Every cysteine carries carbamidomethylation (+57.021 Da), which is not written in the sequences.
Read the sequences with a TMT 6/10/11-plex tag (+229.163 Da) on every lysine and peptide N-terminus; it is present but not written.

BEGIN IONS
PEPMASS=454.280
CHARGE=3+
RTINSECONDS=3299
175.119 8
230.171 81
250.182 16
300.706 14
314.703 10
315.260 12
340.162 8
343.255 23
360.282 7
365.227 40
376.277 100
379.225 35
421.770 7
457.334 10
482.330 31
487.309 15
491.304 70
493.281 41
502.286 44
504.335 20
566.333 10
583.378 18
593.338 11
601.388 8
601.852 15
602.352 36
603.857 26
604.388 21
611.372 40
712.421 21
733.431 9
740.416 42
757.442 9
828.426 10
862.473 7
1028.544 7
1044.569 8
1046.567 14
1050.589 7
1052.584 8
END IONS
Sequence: IREEIDK
How sure: confident, 99%
Modified residues: only the fixed ones | Molecular formula: C54[13C]8H107N13[15N]2O18 | Monoisotopic mass: 1359.8128 Da | Bond coverage: 6 of 6 | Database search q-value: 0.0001
Ion assignments: 376.277 y1, 491.304 y2, 604.388 y3, 733.431 y4, 862.473 y5, 343.255 b1, 250.182 b2(2+), 314.703 b3(2+), 757.442 b4, 379.225 b4(2+), 493.281 b6(2+), 482.330 b2-NH3, 611.372 b3-NH3, 740.416 b4-NH3, 315.260 a1, 230.171 tag ion

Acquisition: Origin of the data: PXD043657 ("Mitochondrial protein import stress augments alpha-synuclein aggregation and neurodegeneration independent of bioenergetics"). Sample from Mus musculus. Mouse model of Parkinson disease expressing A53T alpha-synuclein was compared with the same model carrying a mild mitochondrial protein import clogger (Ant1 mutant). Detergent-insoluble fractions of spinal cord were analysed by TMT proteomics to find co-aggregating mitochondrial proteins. The sample: material: spinal cord, Triton X-100 insoluble fraction; extract: 0.5% Triton X-100 insoluble fraction. Proteins were proteolysed with trypsin. For these measurements the instrument was Orbitrap Fusion Lumos.